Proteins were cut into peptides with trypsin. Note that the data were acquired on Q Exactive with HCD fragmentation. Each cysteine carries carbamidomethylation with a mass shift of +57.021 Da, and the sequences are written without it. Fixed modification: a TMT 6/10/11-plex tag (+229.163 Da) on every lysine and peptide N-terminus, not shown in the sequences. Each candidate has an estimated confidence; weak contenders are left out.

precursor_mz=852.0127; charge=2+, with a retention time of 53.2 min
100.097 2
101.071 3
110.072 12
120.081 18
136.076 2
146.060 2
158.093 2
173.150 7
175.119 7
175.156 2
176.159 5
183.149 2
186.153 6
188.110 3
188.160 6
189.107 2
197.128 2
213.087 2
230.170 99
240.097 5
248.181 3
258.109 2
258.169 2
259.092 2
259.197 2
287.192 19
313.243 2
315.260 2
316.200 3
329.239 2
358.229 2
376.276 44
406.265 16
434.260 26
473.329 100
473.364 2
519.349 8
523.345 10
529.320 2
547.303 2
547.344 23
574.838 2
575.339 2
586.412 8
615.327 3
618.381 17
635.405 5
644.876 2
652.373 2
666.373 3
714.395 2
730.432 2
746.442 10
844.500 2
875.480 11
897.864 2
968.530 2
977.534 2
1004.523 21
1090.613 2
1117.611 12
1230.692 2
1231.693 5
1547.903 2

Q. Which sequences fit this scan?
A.
1. GFLAQEELLPK - firm, 99%

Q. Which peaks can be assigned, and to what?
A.
y1: 376.276
y2: 473.329
y3: 586.412
b1: 287.192
b2: 434.260
b3: 547.344
b4: 618.381
b5: 746.442
b6: 875.480
b7: 1004.523
b8: 1117.611
b9: 1230.692
a1: 259.197
a2: 406.265
a3: 519.349
QE-H2O internal: 240.097
QE internal: 258.109
EE internal: 259.092
imm. Q: 101.071
imm. F: 120.081
intact tag: 230.170

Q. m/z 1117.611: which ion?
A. Assignment for m/z 1117.611: b8, i.e. the first 8 residues (GFLAQEEL), charge 1+.